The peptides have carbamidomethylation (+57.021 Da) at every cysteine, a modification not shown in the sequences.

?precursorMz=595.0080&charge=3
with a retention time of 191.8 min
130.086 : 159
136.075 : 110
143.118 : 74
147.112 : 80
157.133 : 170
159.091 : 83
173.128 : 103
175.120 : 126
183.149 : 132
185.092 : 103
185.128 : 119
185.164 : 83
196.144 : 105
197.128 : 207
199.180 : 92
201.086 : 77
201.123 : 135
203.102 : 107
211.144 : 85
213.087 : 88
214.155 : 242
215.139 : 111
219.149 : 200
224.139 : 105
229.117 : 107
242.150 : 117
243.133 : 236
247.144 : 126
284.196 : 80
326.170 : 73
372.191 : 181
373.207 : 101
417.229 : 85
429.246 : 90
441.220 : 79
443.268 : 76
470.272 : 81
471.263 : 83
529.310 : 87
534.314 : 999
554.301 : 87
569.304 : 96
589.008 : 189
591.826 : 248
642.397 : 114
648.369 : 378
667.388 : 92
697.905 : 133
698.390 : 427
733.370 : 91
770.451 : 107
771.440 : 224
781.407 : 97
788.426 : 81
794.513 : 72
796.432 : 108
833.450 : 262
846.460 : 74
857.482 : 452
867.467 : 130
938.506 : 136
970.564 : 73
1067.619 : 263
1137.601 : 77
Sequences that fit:
* QLFVLDPLSQIRPEK 99%
Mods: none | Formula: C82H135N21O23 | Theoretical neutral mass: 1782.0040 Da | Error: -1.0 ppm | Bonds covered: 12 of 14
Fragment ions:
* 147.112 = y1
* 373.207 = y3
* 529.310 = y4
* 642.397 = y5
* 770.451 = y6
* 857.482 = y7
* 429.246 = y7^2
* 970.564 = y8
* 1067.619 = y9
* 534.314 = y9^2
* 591.826 = y10^2
* 648.369 = y11^2
* 697.905 = y12^2
* 771.440 = y13^2
* 242.150 = b2
* 130.086 = y1-17
* 224.139 = b2-18
* 372.191 = b3-17
* 470.272 = b4-18
* 471.263 = b4-17
* 698.390 = b6-18
* 796.432 = b7-17
* 214.155 = a2
* 589.008 = p-18^3
* 173.128 = internal LS-28
* 183.149 = internal PL-28
* 185.092 = internal DP-28
* 201.123 = internal LS
* 211.144 = internal PL
* 213.087 = internal DP
* 219.149 = internal FV-28
* 229.117 = internal LD
* 247.144 = internal FV
* 326.170 = internal LDP

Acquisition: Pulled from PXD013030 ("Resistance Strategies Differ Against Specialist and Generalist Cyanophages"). The sample: organism: Synechococcus; treatment: cyanophage infection. Protease: trypsin. Measured on Q Exactive (HCD).